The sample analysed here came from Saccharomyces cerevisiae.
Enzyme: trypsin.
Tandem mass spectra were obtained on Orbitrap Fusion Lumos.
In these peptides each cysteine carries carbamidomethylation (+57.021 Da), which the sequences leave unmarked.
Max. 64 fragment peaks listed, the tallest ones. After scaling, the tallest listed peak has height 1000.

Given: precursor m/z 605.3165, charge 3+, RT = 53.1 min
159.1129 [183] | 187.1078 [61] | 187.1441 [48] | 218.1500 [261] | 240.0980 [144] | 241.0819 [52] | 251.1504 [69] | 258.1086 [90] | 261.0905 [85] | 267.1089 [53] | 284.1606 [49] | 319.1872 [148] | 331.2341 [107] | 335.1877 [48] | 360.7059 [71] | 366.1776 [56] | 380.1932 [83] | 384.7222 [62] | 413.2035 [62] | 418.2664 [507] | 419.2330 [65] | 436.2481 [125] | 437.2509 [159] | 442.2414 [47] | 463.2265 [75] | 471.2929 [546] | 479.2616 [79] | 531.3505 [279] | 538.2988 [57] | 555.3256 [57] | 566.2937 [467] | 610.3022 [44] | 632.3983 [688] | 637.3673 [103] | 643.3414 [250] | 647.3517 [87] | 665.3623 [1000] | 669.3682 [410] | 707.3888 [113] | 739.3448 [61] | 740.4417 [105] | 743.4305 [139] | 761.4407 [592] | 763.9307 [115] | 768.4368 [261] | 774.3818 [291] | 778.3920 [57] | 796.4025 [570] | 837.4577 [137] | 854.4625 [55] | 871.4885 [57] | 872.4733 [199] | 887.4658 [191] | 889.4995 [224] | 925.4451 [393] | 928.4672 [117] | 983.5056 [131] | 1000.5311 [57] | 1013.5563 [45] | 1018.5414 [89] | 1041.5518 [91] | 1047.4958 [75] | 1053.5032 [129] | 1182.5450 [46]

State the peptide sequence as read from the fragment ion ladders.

Precursor m/z 605.3165 at 3+ works out to 1812.928 Da neutral mass.

The y-ion series, read from the C-terminus, with a start of 19.018 (water plus a proton):
y2 218.1500: +199.1322 = tentatively A + K, order unknown
y3 331.2341: +113.0841 = L/I
y4 418.2664: +87.0323 = S
y5 531.3505: +113.0841 = L/I
y6 632.3983: +101.0478 = T
y7 761.4407: +129.0424 = a mass that would fit E
y8 889.4995: +128.0588 = Q
y9 1018.5414: +129.0419 = E
Whole peptide (MH+) minus the last y ion: 795.39 = residues not identified by this step

In the b series, reading runs from the N-terminus and begins at a proton (1.007):
b2 187.1078: +186.1005 = tentatively S + V, order unknown
b4 437.2509: +250.1431 = tentatively H + L/I, order unknown
b5 566.2937: +129.0428 = E
b6 665.3623: +99.0686 = V
b7 796.4025: +131.0402 = M
b8 925.4451: +129.0426 = E
b9 1053.5032: +128.0581 = Q
b10 1182.5450: +129.0418 = a mass that would fit E

The steps fix <186.1005><250.1431>EVMEQ<129.0418>TLSL<199.1322>, where a mass stands for residues that they leave open. Each L may be isoleucine.

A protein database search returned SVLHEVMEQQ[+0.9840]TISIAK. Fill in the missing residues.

The gap of 186.1005 is SV, calculated 186.100.
The gap of 250.1431 is LH, calculated 250.143.
The gap of 129.0418 is Q[+0.9840], calculated 129.043.
The gap of 199.1322 is AK, calculated 199.132.
Calculated mass 1812.929 Da; observed 1812.928 Da.

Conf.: confident
Labelled peaks: y2 +AK (218.1500), y3 +I (331.2341), y4 +S (418.2664), y5 +I (531.3505), y6 +T (632.3983), y7 +Q[+0.9840] (761.4407), y8 +Q (889.4995), y9 +E (1018.5414), b2 +SV (187.1078), b4 +LH (437.2509), b5 +E (566.2937), b6 +V (665.3623), b7 +M (796.4025), b8 +E (925.4451), b8++ (463.2265), b9 +Q (1053.5032), b10 +Q[+0.9840] (1182.5450), y7-H2O (743.4305), y8-H2O (871.4885), y8-NH3 (872.4733), y8-H2O++ (436.2481), y9-H2O (1000.5311), b6-H2O (647.3517), b7-H2O (778.3920), a2 (159.1129), a5 (538.2988), a6 (637.3673), int(EQ-H2O) (240.0980), int(LH) (251.1504), int(EQ) (258.1086), int(ME) (261.0905), int(HE) (267.1089), int(HEV) (366.1776), int(LHE) (380.1932), int(VLHE) (479.2616)